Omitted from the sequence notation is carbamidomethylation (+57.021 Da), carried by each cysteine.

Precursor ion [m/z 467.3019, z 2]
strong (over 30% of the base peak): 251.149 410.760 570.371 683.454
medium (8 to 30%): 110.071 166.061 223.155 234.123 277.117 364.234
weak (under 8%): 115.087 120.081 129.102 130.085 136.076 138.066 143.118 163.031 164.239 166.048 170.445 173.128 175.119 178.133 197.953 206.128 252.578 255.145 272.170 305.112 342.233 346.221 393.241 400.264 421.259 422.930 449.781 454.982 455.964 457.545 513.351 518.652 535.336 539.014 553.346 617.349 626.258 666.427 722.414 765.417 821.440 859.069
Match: LHIGLKPR (very strong)
Mods: none
Formula: C43H76N14O9
Monoisotopic mass: 932.5920 Da
Mass error: -2.9 ppm
Precursor neutral mass: 932.589 Da
Order not fixed by the main ion series: none
Ion assignments:
m/z 175.12: y1 +R
m/z 272.17: y2 +P
m/z 400.26: y3 +K
m/z 513.35: y4 +L
m/z 570.37: y5 +G
m/z 683.45: y6 +I
m/z 342.23: y6²⁺
m/z 410.76: y7²⁺ +H
m/z 251.15: b2 +LH
m/z 364.23: b3 +I
m/z 421.26: b4 +G
m/z 255.15: y2-NH3
m/z 553.35: y5-NH3
m/z 666.43: y6-NH3
m/z 346.22: b3-H2O
m/z 223.16: a2
m/z 110.07: imm. H

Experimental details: Sample organism: Homo sapiens. Fragmented using HCD.